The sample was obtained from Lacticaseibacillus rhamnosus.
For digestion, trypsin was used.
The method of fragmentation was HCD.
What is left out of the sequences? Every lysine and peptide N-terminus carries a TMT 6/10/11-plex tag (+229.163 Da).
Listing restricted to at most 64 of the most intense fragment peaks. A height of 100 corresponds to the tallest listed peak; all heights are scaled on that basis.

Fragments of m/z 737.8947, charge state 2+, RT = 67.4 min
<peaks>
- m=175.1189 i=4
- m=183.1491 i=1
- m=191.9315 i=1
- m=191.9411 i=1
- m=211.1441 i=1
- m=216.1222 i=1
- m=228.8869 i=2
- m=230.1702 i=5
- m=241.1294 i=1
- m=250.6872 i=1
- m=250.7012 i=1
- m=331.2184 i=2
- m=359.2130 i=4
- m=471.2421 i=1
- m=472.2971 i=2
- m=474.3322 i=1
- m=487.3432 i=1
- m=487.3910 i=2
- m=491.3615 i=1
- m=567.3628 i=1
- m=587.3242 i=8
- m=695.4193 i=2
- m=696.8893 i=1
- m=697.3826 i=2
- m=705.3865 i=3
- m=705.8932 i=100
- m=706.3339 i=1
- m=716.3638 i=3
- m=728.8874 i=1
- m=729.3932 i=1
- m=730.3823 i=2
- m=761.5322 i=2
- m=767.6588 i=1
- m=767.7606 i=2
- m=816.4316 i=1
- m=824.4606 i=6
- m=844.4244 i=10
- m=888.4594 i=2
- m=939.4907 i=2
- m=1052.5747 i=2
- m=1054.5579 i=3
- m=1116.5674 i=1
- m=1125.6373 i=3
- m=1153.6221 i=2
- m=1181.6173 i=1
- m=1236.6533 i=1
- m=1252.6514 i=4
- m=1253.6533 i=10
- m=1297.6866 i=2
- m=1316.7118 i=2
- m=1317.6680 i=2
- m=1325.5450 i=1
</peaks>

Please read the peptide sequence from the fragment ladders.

Precursor m/z = 737.8947, charge = 2+, neutral mass = 1473.775 Da.

y fragments, read from the C-terminus, starting with one water and one proton (19.018):
y1 175.1189: +156.1011 = R
y 888.4594: +713.3405 = a stretch of undetermined residues
y 1116.5674: +228.1080 = a gap that fits D + L/I, or E + V, or M + P (order open)
From: last y ion; to: whole peptide (MH+); difference: 358.21 = E with the terminal +229.16

b ions in order from the N-terminus, measured from a proton (1.007):
b1 359.2130: +358.2057 = E with the terminal +229.16
b2 472.2971: +113.0841 = L/I
b3 587.3242: +115.0271 = D
b4 716.3638: +129.0396 = E
b5 844.4244: +128.0606 = Q
b7 1054.5579: +210.1335 = a gap that fits L/I + P (order open)
b8 1153.6221: +99.0642 = V
From the end of the b ladder to the whole peptide (MH+, less water): 303.15 = a gap that fits M(+15.99) + R (order open)

From b 1153.6221, y 175.1189 and the neutral mass: 147.05 = M(+15.99)

Sequence with mass gaps: ELDEQ<gap 210.1335>VM[Oxidation]R. Leu and Ile weigh the same, so both are written L.

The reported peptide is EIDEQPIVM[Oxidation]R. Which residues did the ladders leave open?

The gap of 210.1335 is PI, calculated 210.137.
The whole peptide comes to 1473.770 Da, against 1473.775 measured.

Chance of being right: 99%
Assigned peaks: 705.89: precursor-CH4SO^2 | 844.42: b5 | 587.32: b3 | 824.46: y7-CH4SO | 230.17: cleaved tag | 175.12: y1 | 359.21: b1 | 1125.64: a8 | 716.36: b4 | 1054.56: b7 | 331.22: a1 | 472.30: b2 | 1153.62: b8 | 1052.57: y9-CH4SO | 888.46: y7 | 695.42: y6-CH4SO | 939.49: y8-CH4SO | 567.36: y5-CH4SO | 729.39: precursor-H2O^2 isotope | 1116.57: y9 | 728.89: precursor-H2O^2 | 816.43: a5